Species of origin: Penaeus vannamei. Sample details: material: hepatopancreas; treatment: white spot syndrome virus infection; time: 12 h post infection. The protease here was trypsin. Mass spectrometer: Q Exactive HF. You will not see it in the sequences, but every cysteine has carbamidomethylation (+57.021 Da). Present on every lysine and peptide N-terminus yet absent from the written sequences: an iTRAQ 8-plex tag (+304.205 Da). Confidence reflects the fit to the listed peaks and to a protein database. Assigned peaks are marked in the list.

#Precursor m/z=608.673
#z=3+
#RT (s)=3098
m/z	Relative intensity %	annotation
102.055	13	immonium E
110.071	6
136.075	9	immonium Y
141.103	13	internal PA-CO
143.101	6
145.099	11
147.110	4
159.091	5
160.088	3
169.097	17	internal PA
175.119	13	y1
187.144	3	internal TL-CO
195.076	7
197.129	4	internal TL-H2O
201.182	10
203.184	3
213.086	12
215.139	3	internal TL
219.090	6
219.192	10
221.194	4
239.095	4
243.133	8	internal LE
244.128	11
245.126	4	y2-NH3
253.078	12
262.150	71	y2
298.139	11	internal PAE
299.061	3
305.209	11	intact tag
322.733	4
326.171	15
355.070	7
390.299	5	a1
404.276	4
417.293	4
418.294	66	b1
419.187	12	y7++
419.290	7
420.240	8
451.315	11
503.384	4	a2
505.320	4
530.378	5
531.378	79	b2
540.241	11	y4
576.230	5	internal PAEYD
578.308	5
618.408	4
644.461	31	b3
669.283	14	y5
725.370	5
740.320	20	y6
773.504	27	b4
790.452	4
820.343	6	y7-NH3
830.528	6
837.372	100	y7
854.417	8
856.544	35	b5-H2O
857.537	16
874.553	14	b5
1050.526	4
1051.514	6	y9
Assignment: LILETLPAEYDSR
Certainty: 99%
Mods: only the fixed ones
Matched intensity: 72%
Precursor neutral mass: 1822.997 Da